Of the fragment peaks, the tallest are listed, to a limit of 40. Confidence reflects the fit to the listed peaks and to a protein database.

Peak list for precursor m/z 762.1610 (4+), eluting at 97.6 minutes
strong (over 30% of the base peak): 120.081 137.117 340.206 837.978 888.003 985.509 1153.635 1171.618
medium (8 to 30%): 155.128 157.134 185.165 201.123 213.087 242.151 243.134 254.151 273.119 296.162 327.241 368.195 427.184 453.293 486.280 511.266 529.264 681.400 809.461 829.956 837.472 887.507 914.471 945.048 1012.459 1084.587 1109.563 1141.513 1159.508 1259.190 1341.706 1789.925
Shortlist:
* ELASQPDVDGFLVGGASLK(+8.01)PEFVDIINAK(+8.01)	very likely, 90%
Modified residues: a heavy SILAC label on K19 and a heavy SILAC label on K29
Monoisotopic mass: 3044.6041 Da
Bonds covered: 12 of 28
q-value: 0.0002
Source protein: Triosephosphate isomerase (TPI1, P60174)
Protein's organism: Homo sapiens
Observed mass: 3044.615 Da
Residues whose order the peaks leave open: E1-L2, A3-Q5, P6-G10, G15-K19, P20-V23, D24-I25, N27-A28
Assigned peaks: imm F at 120.081, y1-H2O at 137.117, y1 at 155.128, int SL at 201.123, int PD at 213.087, b2 at 243.134, int GGAS at 273.119, b3-H2O at 296.162, y3 at 340.206, int PDVD at 427.184, y4 at 453.293, b5 at 529.264, y6 at 681.400, y15^2 at 809.461, y16^2 at 837.978, y17^2 at 887.507, y17^2 iso1 at 888.003, b10 at 1012.459, b11-H2O at 1141.513, y10 at 1153.635, b11 at 1159.508, y24^2 at 1259.190

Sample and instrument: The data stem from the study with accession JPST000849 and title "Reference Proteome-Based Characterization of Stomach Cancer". The sample originates from Homo sapiens. Conditions of this sample: strain: SNU-16; material: cells; health: stomach cancer; fraction: fraction 6. The digestion used trypsin. Fragment spectra were generated by HCD and measured on Q Exactive.